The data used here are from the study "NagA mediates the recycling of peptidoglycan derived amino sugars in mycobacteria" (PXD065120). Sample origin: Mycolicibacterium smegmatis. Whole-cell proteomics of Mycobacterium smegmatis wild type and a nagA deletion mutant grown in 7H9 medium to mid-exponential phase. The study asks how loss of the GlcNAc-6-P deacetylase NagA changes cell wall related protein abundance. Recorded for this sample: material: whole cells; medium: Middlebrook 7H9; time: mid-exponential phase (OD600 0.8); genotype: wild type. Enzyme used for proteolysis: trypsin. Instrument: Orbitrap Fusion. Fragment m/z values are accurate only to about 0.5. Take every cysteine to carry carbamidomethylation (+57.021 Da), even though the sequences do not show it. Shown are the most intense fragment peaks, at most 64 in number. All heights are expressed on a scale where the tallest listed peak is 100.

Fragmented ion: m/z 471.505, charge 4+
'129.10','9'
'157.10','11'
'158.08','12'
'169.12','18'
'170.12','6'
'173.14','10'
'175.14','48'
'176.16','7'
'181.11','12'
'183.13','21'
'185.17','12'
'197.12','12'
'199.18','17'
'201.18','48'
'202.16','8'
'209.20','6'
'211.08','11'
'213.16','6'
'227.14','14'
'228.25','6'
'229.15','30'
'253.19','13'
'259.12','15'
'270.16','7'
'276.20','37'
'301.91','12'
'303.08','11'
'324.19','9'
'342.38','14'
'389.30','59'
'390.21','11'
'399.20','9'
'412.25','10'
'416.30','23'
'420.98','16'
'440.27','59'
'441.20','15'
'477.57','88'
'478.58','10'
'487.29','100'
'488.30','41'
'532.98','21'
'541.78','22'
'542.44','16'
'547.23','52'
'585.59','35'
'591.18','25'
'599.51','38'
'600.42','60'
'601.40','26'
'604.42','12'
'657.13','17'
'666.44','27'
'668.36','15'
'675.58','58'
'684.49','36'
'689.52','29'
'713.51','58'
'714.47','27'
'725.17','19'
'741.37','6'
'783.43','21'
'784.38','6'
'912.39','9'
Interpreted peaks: 175.14 y1; 276.20 y2; 389.30 y3; 488.30 y4; 684.49 y6; 420.98 y7^2+; 477.57 y8^2+; 541.78 y9^2+; 599.51 y10^2+; 657.13 y11^2+; 713.51 y12^2+; 547.23 y14^3+; 585.59 y15^3+; 600.42 b10^2+; 157.10 y1-18; 158.08 y1-17; 259.12 y2-17; 666.44 y6-18; 532.98 y9-18^2+; 227.14 b2-18; 668.36 b6-18; 912.39 b8-18; 689.52 b12-18^2+; 390.21 y3 M+1
ID: EDGRLDDELRPVVITR, probability 99%
Mods: none | Chemical formula: C79H135N25O28 | Theoretical neutral mass: 1881.9908 Da | Matched intensity: 51% | Cleavages seen: 13 of 15 | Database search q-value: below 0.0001 | Protein match: Ribonuclease PH (rph, A0R1W8) | Organism: Mycolicibacterium smegmatis | Stretches of unproven order: G3-R4, P11-V12